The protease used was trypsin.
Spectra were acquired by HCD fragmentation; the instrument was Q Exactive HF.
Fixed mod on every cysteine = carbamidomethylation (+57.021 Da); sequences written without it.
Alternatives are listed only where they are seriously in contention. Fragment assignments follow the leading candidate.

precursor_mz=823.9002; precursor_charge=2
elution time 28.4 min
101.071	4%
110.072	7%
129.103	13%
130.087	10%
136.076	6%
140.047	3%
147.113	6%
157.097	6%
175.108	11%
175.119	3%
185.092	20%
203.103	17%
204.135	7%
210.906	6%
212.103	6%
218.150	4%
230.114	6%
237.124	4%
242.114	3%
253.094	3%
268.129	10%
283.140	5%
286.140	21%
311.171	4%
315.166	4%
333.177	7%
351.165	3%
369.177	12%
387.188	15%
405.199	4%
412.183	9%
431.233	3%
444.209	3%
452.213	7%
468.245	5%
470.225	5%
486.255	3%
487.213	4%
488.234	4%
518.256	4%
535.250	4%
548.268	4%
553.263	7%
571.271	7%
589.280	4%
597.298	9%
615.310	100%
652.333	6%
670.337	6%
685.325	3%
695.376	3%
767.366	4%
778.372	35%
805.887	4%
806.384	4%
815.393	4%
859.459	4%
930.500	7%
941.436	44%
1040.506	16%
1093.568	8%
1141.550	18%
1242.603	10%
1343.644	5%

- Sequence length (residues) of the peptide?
  Number of residues: 15.

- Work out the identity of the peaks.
  101.071 imm Q; 129.103 y1-H2O; 130.087 y1-NH3; 136.076 imm Y; 147.113 y1; 175.108 a2; 185.092 b2-H2O; 203.103 b2; 204.135 y2; 283.140 PGQ internal; 286.140 b3-H2O; 315.166 y3-H2O; 333.177 y3; 387.188 b4-H2O; 405.199 b4; 412.183 PGQE internal; 444.209 y4-NH3; 488.234 b5-H2O; 518.256 y5; 589.280 b6-H2O; 597.298 y6-H2O; 615.310 y6; 778.372 y7; 815.393 p-NH3++; 941.436 y8; 1040.506 y9; 1141.550 y10; 1242.603 y11; 1343.644 y12

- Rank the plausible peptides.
  TTTTTTVYYPGQEGK
Reliability: secure, 99%
Alternative assignments: none found

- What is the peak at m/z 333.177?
  m/z 333.177 corresponds to y3, i.e. the last 3 residues (EGK), charge 1+.

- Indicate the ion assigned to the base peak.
  At m/z 615.310 the ion is y6, which denotes the last 6 residues (PGQEGK), charge 1+.

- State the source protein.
  Band 4.1-like protein 1 (LOC116288924, A0A6P8HGD4, Actinia tenebrosa), residues 438 to 452.

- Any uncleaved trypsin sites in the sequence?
  There are none.